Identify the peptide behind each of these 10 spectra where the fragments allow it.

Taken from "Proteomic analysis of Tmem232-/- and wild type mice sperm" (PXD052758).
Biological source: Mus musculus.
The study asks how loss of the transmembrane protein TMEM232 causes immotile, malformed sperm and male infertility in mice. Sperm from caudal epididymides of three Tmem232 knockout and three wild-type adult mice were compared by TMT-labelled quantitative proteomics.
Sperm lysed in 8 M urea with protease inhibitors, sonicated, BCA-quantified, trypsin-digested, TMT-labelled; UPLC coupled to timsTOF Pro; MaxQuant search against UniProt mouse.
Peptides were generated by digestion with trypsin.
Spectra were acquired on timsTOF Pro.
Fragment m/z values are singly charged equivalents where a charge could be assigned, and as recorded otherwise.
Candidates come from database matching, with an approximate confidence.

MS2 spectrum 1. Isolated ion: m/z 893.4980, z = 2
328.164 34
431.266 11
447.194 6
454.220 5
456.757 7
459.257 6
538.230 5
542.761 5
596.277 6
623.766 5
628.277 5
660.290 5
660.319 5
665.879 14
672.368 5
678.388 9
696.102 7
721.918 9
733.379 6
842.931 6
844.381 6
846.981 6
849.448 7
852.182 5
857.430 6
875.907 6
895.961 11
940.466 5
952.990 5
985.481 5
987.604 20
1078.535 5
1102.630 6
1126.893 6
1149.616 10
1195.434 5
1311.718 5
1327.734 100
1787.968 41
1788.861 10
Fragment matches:
- 328.16: b3-H2O
- 431.27: a4
- 459.26: b4
- 678.39: y6
- 987.60: y9
- 1102.63: y10
- 1327.73: y12
Interpretation: LTMIPQDPVLFVGTVR
Confidence in the match: very likely, 90%
Chemical formula: C82H136N20O22S
Error: -2.5 ppm
Protein's organism: Mus musculus

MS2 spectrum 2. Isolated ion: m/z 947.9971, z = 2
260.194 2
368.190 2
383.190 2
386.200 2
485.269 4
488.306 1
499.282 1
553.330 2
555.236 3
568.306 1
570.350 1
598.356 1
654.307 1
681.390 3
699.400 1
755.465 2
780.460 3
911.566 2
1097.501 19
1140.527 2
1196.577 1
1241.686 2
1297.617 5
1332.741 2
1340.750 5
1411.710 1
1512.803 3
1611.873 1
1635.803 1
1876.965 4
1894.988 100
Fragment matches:
- 260.19: y2
- 383.19: b4
- 488.31: y4
- 555.24: b6
- 654.31: b7
- 755.47: y7
- 911.57: y8
- 1140.53: b11
- 1241.69: y11
- 1340.75: y12
- 1512.80: y14
- 1611.87: y15
- 1635.80: b16
- 1894.99: precursor
Interpretation: (pyro)-QATVGDVNTDRPGLLDLK
Confidence in the match: very likely, 90%
Chemical formula: C81H135N23O29
Error: +0.0 ppm
Protein's organism: Mus musculus

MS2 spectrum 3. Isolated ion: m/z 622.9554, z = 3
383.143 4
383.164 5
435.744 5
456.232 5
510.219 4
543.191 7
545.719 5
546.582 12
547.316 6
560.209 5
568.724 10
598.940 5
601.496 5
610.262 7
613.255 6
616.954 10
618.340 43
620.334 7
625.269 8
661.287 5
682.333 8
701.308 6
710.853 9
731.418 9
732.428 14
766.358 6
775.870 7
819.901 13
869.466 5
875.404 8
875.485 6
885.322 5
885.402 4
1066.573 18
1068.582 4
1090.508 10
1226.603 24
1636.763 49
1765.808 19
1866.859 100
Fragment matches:
- 568.72: b10^2+
- 616.95: precursor-H2O^3+
- 618.34: y5
- 625.27: b11^2+
- 682.33: y11^2+
- 701.31: b13-H2O^2+
- 710.85: y12^2+
- 731.42: y6
- 766.36: y13-H2O^2+
- 1066.57: y9
- 1226.60: y10
- 1636.76: y14
- 1765.81: y15
- 1866.86: precursor
Interpretation: TESEGHC(cam)PTHIAVLC(cam)R
Confidence in the match: near certain, 99%
Chemical formula: C76H123N25O26S2
Error: -3.7 ppm
Protein's organism: Mus musculus

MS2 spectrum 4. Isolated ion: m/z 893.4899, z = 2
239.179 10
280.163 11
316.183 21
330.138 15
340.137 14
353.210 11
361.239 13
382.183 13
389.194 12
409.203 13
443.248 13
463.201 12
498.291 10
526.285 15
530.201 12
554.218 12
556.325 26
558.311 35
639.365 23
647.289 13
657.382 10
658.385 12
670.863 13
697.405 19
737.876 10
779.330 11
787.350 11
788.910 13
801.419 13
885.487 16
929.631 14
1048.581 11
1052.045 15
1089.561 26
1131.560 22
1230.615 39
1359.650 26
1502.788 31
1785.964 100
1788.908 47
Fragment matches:
- 361.24: y3
- 801.42: y14^2+
- 1089.56: y10
Interpretation: IAVYHLQELASAELTK
Confidence in the match: very likely, 90%
Chemical formula: C81H132N20O25
Error: -1.1 ppm

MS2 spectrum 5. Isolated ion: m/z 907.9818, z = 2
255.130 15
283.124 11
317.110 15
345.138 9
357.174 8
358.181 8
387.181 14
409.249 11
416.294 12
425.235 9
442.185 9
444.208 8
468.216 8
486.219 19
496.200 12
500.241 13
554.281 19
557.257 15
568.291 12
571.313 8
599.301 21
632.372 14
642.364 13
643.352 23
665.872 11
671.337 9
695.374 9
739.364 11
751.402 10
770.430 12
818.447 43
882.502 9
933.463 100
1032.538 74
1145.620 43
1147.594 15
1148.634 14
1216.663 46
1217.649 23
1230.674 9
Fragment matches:
- 357.17: b3
- 468.22: b4-H2O
- 486.22: b4
- 599.30: b5
- 695.37: b6-NH3
- 1032.54: y7
- 1216.66: y9
Interpretation: ELNELLARKEEEWR
Confidence in the match: very likely, 90%
Chemical formula: C79H127N23O26
Error: +9.2 ppm
Protein's organism: Mus musculus

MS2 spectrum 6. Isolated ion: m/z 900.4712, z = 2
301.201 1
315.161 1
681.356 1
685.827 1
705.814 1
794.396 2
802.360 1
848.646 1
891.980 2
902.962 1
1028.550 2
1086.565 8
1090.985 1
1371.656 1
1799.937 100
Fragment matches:
- 685.83: y11-NH3^2+
- 794.40: y13^2+
- 1028.55: b9
- 1086.57: y9
- 1799.94: precursor
Interpretation: LVSLWDSQVEQSRPR
Confidence in the match: toss-up, 60%

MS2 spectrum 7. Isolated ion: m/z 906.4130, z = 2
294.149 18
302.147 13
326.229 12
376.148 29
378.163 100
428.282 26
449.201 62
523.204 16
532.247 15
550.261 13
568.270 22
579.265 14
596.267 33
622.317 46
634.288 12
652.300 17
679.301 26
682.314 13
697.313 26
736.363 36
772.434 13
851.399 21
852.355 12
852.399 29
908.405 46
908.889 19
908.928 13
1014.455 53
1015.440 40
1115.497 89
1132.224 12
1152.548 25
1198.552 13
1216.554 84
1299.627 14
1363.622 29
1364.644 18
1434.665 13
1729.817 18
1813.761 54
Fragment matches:
- 294.15: y2
- 378.16: b3
- 449.20: b4
- 596.27: b5
- 622.32: y5
- 679.30: b6-H2O
- 682.31: y11^2+
- 697.31: b6
- 736.36: y6
- 851.40: y7
- 1014.46: y8
- 1115.50: y9
- 1152.55: y10-CH4SO
- 1198.55: y10-H2O
- 1216.55: y10
- 1299.63: y11-CH4SO
- 1363.62: y11
- 1434.67: y12
Interpretation: TEFAFTTYDNQSIM(ox)K
Confidence in the match: near certain, 99%
Chemical formula: C80H118N18O28S
Error: +1.7 ppm
Protein's organism: Mus musculus

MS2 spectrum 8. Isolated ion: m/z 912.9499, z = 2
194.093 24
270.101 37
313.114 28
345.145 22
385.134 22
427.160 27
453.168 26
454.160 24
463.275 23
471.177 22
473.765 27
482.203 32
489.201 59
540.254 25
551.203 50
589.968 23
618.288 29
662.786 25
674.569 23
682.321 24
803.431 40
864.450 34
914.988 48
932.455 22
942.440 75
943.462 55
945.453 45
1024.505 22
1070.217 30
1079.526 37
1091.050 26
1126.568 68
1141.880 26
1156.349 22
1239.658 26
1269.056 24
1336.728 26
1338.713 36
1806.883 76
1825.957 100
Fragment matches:
- 345.15: b3
- 385.13: b4-NH3
- 471.18: b5-H2O
- 489.20: b5
- 682.32: b7-NH3
- 942.44: y7
- 1126.57: y9
- 1239.66: y10
- 1336.73: y11
Interpretation: QTDGSPIALFNMFIDR
Confidence in the match: very likely, 90%
Chemical formula: C81H125N21O25S
Error: -1.3 ppm

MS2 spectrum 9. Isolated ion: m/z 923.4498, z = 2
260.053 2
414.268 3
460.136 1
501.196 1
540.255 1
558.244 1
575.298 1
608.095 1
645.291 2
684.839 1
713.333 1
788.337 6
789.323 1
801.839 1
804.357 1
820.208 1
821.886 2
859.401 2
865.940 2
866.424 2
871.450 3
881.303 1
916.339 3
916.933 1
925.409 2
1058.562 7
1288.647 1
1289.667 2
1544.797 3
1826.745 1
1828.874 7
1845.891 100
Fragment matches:
- 414.27: y4
- 558.24: b5
- 788.34: b7
- 821.89: b15^2+
- 865.94: y16^2+
- 1058.56: y10
- 1288.65: y12
- 1544.80: y14
- 1845.89: precursor
Interpretation: DGEKQTEPATSKC(cam)PIGK
Confidence in the match: very likely, 90%
Chemical formula: C76H128N22O29S
Error: -4.8 ppm
Protein's organism: Mus musculus

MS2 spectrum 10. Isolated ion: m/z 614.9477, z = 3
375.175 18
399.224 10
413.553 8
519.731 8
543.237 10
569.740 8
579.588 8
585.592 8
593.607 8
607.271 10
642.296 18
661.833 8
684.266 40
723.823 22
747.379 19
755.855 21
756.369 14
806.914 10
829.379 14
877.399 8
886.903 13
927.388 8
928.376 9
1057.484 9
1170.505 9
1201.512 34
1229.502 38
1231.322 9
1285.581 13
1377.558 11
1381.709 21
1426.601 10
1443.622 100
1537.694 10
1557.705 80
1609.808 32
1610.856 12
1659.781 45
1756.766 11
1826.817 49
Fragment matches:
- 375.18: y3-H2O
- 519.73: y8-NH3^2+
- 642.30: y10^2+
- 684.27: y5
- 829.38: y13^2+
- 877.40: y14-H2O^2+
- 927.39: y7
- 1170.51: y9
- 1426.60: y11-NH3
- 1443.62: y11
- 1537.69: b13
Interpretation: ANTLC(cam)IDKDKC(cam)MSMR
Confidence in the match: near certain, 99%
Chemical formula: C72H127N23O25S4
Error: -2.4 ppm
Protein's organism: Mus musculus